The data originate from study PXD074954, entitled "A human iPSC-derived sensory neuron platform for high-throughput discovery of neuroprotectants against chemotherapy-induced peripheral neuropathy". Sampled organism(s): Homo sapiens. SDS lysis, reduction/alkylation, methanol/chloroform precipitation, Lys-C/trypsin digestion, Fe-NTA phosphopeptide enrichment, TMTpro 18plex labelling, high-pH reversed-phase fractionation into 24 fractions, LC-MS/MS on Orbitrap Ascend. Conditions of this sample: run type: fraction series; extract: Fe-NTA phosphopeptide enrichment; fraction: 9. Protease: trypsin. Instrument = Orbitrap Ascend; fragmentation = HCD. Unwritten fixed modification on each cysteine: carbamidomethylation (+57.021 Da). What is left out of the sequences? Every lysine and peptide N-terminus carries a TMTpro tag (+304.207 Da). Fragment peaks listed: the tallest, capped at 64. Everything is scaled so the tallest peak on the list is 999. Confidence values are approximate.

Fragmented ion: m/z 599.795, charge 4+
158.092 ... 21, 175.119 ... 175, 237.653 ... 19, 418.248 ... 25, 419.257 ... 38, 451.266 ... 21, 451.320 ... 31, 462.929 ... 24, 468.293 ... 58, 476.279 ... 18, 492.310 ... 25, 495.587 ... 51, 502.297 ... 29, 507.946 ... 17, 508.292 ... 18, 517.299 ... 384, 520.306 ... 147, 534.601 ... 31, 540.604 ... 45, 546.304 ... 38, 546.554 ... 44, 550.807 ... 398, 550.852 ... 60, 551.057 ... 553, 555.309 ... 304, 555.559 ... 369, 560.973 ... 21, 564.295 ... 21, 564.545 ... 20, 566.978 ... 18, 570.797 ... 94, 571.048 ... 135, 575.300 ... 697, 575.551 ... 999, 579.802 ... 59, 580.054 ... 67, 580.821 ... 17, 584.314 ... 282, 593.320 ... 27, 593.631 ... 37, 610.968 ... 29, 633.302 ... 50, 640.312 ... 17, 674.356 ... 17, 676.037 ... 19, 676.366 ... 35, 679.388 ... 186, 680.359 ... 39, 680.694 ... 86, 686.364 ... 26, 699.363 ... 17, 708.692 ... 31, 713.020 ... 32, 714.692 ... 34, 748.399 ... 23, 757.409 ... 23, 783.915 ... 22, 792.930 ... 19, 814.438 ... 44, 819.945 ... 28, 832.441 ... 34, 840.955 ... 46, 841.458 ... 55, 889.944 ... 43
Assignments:
m/z 175.119: y1
m/z 468.293: y4
m/z 679.388: y6
m/z 418.248: y7++
m/z 517.299: y9++
m/z 495.587: y13+++
m/z 419.257: b2
m/z 520.306: b3
m/z 158.092: y1-NH3
m/z 451.266: y4-NH3
m/z 508.292: y9-H2O++
m/z 889.944: y17-H3PO4++
m/z 502.297: b3-H2O
m/z 814.438: b7-H3PO4
m/z 633.302: b11-H3PO4++
m/z 492.310: a3
m/z 575.300: prec-H3PO4++++
m/z 575.551: prec-H3PO4++++ isotope
Suggested sequence: GGTPAGS[+79.9663]ARGS[+79.9663]PTRPNPPVR
Match probability: 0.75
Other contenders: GGTPAGSARGS[+79.9663]PT[+79.9663]RPNPPVR 0.10; another sequence or form 0.15
The peaks do not settle the modification site.
Organism: Homo sapiens